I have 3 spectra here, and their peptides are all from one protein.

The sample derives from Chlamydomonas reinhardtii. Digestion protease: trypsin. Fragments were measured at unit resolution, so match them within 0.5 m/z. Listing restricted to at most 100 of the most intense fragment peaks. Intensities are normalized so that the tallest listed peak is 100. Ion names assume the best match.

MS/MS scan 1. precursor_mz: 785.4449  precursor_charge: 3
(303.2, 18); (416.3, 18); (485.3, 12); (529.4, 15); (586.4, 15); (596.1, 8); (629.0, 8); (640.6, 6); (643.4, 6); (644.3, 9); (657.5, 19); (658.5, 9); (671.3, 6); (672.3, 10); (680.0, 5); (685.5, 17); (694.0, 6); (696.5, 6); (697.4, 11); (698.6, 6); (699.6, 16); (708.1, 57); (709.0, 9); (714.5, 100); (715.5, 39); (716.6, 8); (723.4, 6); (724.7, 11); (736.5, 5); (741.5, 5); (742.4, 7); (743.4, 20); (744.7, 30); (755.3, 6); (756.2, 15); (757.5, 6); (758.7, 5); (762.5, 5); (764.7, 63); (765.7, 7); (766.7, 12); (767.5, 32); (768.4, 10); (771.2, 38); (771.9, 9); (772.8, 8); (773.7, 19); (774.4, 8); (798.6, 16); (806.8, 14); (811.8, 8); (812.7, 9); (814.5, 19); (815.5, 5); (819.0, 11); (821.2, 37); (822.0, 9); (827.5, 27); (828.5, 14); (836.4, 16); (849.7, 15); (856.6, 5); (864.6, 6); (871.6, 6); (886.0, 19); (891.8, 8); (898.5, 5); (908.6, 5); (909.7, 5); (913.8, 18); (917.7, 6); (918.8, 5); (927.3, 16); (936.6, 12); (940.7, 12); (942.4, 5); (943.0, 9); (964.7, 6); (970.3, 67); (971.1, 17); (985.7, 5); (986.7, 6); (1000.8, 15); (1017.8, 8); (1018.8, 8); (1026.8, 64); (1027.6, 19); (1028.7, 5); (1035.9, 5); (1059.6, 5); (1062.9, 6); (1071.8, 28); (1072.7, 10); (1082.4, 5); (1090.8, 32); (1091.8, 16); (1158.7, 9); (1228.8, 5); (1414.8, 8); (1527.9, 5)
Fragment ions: 303.2 [y2], 416.3 [y3], 529.4 [y4], 643.4 [b14++], 644.3 [b7], 657.5 [y5], 658.5 [y5 isotope], 696.5 [y6-H2O], 697.4 [y6-NH3], 698.6 [y6-NH3 isotope], 708.1 [b15++], 714.5 [y6], 715.5 [y6 isotope], 742.4 [y13++], 743.4 [b8], 764.7 [b16++], 771.2 [y14++], 806.8 [y15++], 814.5 [b9], 815.5 [b9 isotope], 821.2 [b17++], 827.5 [y7], 828.5 [y7 isotope], 849.7 [b18++], 871.6 [b10], 891.8 [y17++], 913.8 [b19++], 927.3 [y18++], 940.7 [y8], 970.3 [b20++], 1000.8 [y19++], 1026.8 [b21++], 1071.8 [y21++], 1090.8 [b22++], 1228.8 [b13], 1414.8 [b15], 1527.9 [b16]
Peptide call: LVAAFAAVAGDKNGELLGQLLQR
P(correct): 99%

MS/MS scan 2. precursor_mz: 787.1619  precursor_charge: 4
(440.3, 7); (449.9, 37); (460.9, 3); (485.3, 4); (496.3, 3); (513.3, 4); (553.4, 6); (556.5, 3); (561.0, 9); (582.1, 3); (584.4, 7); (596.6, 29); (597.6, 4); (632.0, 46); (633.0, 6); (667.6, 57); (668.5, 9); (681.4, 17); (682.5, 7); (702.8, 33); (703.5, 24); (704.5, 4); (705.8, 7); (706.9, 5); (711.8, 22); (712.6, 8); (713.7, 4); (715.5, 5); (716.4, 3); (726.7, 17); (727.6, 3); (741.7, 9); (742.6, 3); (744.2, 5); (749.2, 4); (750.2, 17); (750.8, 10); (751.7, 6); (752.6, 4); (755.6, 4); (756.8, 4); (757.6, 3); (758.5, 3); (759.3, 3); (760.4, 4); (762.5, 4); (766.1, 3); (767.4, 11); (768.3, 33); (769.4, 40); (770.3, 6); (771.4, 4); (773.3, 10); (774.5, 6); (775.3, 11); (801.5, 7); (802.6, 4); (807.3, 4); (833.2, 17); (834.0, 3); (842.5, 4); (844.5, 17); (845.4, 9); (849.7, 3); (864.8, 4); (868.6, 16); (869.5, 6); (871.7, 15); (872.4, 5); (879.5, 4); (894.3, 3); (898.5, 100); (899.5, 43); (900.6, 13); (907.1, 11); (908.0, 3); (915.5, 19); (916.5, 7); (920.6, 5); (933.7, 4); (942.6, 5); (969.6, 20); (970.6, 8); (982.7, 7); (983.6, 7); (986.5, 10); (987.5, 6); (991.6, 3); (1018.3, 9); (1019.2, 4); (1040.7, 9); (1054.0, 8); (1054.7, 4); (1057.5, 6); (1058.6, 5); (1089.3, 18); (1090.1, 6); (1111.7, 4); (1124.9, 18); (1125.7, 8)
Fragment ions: 440.3 [b4], 449.9 [y10++], 553.4 [b5], 632.0 [b13++], 667.6 [b14++], 681.4 [b6], 682.5 [b6 isotope], 741.7 [y17++], 801.5 [y9], 802.6 [y9 isotope], 833.2 [b17++], 868.6 [b18++], 871.7 [y19++], 898.5 [y10], 899.5 [y10 isotope], 907.1 [y20++], 920.6 [b9], 969.6 [y11], 970.6 [y11 isotope], 991.6 [b10], 1018.3 [b21++], 1040.7 [y12], 1054.0 [b22++], 1089.3 [b23++], 1111.7 [y13], 1124.9 [b24++]
Peptide call: IVVQLQPAAAEAAAAEMAEVAAAAPPAAAGAESK
P(correct): 99%

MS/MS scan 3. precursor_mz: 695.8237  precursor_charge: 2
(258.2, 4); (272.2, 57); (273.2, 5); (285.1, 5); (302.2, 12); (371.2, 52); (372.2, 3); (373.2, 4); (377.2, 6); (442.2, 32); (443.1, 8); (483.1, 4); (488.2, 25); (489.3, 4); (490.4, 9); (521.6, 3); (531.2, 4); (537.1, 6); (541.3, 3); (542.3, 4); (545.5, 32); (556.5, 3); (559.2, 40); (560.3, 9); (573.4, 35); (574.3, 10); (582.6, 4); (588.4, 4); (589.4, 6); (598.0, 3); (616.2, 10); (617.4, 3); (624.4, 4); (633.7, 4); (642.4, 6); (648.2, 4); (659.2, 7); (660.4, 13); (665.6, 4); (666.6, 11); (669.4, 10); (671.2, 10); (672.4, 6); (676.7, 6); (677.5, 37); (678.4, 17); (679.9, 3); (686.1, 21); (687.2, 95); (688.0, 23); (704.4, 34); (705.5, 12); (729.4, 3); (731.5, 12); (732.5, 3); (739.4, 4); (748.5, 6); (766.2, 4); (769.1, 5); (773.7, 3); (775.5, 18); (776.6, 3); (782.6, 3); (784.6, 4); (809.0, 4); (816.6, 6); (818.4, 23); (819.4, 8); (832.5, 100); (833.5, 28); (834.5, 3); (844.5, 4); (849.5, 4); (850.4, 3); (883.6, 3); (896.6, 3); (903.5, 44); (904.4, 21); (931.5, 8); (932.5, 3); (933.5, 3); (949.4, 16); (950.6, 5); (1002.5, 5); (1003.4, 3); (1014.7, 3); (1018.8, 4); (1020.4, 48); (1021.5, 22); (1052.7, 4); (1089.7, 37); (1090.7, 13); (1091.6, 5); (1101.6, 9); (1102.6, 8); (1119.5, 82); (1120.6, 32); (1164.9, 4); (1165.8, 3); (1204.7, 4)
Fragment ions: 272.2 [y2], 302.2 [b2], 371.2 [y3], 372.2 [y3 isotope], 442.2 [y4], 443.1 [y4 isotope], 488.2 [b3], 489.3 [b3 isotope], 531.2 [a4], 541.3 [b4-H2O], 545.5 [y10++], 559.2 [b4], 560.3 [b4 isotope], 573.4 [y5], 574.3 [y5 isotope], 616.2 [b5], 617.4 [b5 isotope], 669.4 [b6-H2O], 687.2 [prec-H2O++], 704.4 [y6], 705.5 [y6 isotope], 775.5 [y7], 776.6 [y7 isotope], 818.4 [b7], 819.4 [b7 isotope], 832.5 [y8], 833.5 [y8 isotope], 903.5 [y9], 904.4 [y9 isotope], 949.4 [b8], 950.6 [b8 isotope], 1020.4 [b9], 1021.5 [b9 isotope], 1089.7 [y10], 1090.7 [y10 isotope], 1101.6 [b10-H2O], 1102.6 [b10-H2O isotope], 1119.5 [b10], 1120.6 [b10 isotope]
Peptide call: WDWAGAMMAVPR
P(correct): 99%

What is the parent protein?
TRUD domain-containing protein (CHLRE_01g007651v5, A0A2K3E560).

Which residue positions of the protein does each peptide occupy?
LVAAFAAVAGDKNGELLGQLLQR (97-119), IVVQLQPAAAEAAAAEMAEVAAAAPPAAAGAESK (120-153), WDWAGAMMAVPR (692-703).

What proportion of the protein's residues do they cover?
69 out of 1101 residues (6%).